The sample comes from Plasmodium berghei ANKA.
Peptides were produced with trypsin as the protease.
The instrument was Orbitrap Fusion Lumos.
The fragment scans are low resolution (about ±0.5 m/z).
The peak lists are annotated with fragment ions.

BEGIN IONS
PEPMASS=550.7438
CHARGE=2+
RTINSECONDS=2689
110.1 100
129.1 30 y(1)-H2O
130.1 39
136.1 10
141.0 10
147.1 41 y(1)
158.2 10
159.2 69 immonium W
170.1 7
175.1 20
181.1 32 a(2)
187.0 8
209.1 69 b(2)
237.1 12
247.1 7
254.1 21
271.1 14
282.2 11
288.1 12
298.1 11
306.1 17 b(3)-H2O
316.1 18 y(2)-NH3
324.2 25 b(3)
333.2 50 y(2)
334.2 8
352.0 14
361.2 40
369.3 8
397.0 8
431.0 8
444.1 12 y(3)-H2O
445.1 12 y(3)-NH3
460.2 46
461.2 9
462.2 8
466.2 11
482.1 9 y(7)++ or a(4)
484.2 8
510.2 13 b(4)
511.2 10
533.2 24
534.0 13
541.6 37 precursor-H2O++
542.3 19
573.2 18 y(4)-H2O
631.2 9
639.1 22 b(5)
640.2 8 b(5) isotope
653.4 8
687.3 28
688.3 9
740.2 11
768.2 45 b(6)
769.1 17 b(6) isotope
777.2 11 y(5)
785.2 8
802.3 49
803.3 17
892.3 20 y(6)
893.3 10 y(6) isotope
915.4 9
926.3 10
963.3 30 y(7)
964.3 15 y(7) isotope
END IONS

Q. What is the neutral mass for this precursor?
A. Neutral mass = 2 × (m/z − 1.00728) = 1099.473 Da.

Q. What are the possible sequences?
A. HADWEEWK
Reliability: 0.99

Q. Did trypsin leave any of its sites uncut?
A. None present.

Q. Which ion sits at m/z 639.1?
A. The signal at m/z 639.1 corresponds to b(5), namely the first 5 residues (HADWE), charge 1+.

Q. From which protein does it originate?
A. Tryptophan-rich protein (PBANKA_0623300, A0A509AJW4), residues 309 to 316.

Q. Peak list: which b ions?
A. b2, b3, b4, b5 and b6.